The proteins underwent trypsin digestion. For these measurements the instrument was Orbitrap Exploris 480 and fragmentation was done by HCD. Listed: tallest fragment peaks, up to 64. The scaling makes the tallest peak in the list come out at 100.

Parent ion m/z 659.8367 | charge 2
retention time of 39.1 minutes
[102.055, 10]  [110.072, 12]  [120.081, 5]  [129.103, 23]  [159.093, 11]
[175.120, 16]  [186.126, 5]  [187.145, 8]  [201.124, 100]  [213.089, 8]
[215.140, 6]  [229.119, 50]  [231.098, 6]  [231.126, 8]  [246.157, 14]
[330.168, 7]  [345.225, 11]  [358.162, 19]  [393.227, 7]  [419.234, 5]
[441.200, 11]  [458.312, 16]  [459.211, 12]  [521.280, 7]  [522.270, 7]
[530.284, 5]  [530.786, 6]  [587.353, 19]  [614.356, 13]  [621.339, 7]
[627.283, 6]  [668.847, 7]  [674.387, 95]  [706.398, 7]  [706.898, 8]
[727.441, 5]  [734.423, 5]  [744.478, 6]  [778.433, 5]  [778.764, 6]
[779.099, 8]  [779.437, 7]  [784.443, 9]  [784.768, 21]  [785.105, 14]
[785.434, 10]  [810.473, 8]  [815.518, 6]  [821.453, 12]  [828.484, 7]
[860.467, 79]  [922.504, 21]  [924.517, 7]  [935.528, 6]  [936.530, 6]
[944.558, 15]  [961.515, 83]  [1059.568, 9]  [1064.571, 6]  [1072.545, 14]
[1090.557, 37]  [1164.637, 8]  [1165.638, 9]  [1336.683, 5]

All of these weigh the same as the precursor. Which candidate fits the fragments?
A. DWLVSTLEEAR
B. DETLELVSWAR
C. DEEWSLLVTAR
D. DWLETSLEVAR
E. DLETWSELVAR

Candidate E. Ion matches (b and y): 2 for A, 4 for B, 2 for C, 5 for D and 12 for E.

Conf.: 99%
Annotation: y1 175.120, y2 246.157, y3 345.225, y4 458.312, y5 587.353, y6 674.387, y7 860.467, y8 961.515, y9 1090.557, b2 229.119, b3 358.162, b4 459.211, y9-H2O 1072.545, b4-H2O 441.200, b5-H2O 627.283, a2 201.124, a3 330.168, ET-H2O internal 213.089, ET internal 231.098, imm(E) 102.055, imm(W) 159.093
Further peaks fit a co-eluting peptide: GKVDTLITIPNDRLLQVIDKHTSIVEAFR [z=5] - b2 186.126, y3 393.227, y4 522.270, b6 614.356, y5 621.339, b7 727.441, y6 734.423, y7 821.453, b8 828.484, y8 922.504, y9 1059.568